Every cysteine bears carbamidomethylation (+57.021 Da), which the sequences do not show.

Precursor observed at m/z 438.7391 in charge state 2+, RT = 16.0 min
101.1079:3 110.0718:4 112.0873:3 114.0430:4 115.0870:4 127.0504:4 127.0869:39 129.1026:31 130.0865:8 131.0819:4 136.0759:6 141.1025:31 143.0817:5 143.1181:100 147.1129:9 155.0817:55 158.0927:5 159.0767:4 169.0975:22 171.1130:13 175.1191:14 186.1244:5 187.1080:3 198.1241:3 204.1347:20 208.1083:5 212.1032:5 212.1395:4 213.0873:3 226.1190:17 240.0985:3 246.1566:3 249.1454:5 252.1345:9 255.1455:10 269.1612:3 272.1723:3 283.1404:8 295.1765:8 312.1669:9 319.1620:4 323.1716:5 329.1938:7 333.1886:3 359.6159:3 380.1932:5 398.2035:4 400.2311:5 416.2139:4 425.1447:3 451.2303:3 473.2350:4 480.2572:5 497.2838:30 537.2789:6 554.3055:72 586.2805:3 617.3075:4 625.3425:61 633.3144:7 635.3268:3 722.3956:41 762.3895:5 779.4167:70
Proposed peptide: PGPAGPAGPR - 99%
Precursor error: +2.6 ppm
Cleavages seen: 9 of 9
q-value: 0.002
Protein's organism: Equus caballus
Precursor neutral mass: 875.464 Da
Residues the ladder does not order: none
Annotation: {"imm. R-NH3": 112.0873, "a2": 127.0869, "internal PA-CO": 141.1025, "b2": 155.0817, "y1-NH3": 158.0927, "internal PA": 169.0975, "y1": 175.1191, "internal GPA": 226.1190, "y5²⁺": 249.1454, "b3": 252.1345, "y2-NH3": 255.1455, "y2": 272.1723, "internal GPAG": 283.1404, "a4": 295.1765, "y3-NH3": 312.1669, "b4": 323.1716, "y3": 329.1938, "b5": 380.1932, "y4": 400.2311, "internal PAGPAG": 451.2303, "y5-NH3": 480.2572, "y5": 497.2838, "y6-NH3": 537.2789, "y6": 554.3055, "y7": 625.3425, "y8": 722.3956, "y9-NH3": 762.3895, "y9": 779.4167}

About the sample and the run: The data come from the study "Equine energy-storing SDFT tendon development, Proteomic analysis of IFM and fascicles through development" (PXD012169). The sample comes from Equus caballus. Conditions of this sample: material: superficial digital flexor tendon fascicles; time: foetus (6-9 months gestation). Digestion protease: trypsin. The instrument was Q Exactive.